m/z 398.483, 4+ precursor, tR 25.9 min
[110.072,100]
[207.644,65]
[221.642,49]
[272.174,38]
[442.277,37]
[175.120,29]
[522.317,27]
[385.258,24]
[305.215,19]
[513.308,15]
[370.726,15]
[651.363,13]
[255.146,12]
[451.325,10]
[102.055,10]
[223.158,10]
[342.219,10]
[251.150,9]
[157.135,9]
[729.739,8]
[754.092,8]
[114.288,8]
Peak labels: 175.120 = y1, 272.174 = y2, 385.258 = y3, 522.317 = y4, 651.363 = y5, 442.277 = b1, 221.642 = b1 2+, 513.308 = b2, 342.219 = b4 2+, 370.726 = b5 2+, 255.146 = y2-NH3, 223.158 = internal-HL-CO, 251.150 = internal-HL, 102.055 = imm. E, 110.072 = imm. H, 305.215 = whole tag
Top hit: [+304.2071]-HALGGSLEHLPR
Est. probability: 99%
PTMs: a TMTpro tag on the N-terminus; Calculated monoisotopic mass: 1589.8963 Da; Measured neutral mass: 1589.903 Da; Stretches of unproven order: L3-G4, S6-L7

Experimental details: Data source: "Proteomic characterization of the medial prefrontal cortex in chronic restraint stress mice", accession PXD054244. Sample source (organism): Mus musculus. Sample details: material: medial prefrontal cortex. The protease used was trypsin. The spectra were recorded on Orbitrap Fusion Lumos.